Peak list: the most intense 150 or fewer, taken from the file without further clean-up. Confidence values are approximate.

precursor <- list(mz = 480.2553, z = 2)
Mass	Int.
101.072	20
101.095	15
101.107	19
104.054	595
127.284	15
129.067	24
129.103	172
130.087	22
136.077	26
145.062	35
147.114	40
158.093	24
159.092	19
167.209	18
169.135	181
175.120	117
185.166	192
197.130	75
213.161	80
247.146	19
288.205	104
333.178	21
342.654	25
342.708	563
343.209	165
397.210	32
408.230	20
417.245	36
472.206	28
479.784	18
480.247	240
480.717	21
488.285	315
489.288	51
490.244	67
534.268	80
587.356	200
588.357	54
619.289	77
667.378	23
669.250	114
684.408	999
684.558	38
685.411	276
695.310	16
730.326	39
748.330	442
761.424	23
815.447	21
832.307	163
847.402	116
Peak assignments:
m/z 175.120: y1 +R
m/z 288.205: y2 +L
m/z 417.245: y3 +E
m/z 488.285: y4 +A
m/z 587.356: y5 +V
m/z 684.408: y6 +P
m/z 342.708: y6(2+)
m/z 815.447: y7 +M
m/z 408.230: y7(2+)
m/z 145.062: b2 +SG
m/z 158.093: y1-NH3
m/z 667.378: y6-NH3
m/z 169.135: int(PV-CO)
m/z 197.130: int(PV)
m/z 397.210: int(PVAE)
m/z 104.054: imm(M)
m/z 343.209: y6(2+)+i
m/z 489.288: y4+i
m/z 588.357: y5+i
m/z 685.411: y6+i
Putative IDs:
1. SGMPVAELR (high, 99%)
Modifications: none
Chemical formula: C40H70N12O13S
Monoisotopic mass: 958.4906 Da
Matched intensity: 64%
Cleavages seen: 7 of 8
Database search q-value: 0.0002
Order taken from the database: S1-G2
Likely also present: LVEEWER [z=2] - b2 213.161, y3 490.244, y4 619.289, y5 748.330, y6 847.402

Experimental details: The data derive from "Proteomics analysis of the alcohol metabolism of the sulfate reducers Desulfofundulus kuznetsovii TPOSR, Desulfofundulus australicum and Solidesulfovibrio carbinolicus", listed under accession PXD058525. Conditions of this sample: material: cells; genotype: wild type; treatment: electron donor: ethanol; dose: 20 mM; medium: sulfate basal medium with cobalt and vitamin B12; time: mid-exponential phase. Protease used: trypsin. The instrument was Orbitrap Exploris 480, and the fragmentation method was HCD.